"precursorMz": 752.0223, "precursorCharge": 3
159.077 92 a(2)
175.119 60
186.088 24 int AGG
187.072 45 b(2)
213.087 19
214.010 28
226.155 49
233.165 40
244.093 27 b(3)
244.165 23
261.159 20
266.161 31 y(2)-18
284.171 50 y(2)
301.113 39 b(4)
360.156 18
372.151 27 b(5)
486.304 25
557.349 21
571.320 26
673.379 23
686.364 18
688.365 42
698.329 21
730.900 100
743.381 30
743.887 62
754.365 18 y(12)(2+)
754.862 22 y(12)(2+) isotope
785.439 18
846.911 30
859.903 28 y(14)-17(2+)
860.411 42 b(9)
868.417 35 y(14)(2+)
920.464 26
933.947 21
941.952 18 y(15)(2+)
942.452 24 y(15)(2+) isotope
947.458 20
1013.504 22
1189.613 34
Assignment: DAGGAFGK[Carbamyl]IEAGREEEYFHK, very low, 35%

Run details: The analysed material came from Dreissena polymorpha. Digestion: trypsin. The mass spectrometer was Q Exactive HF.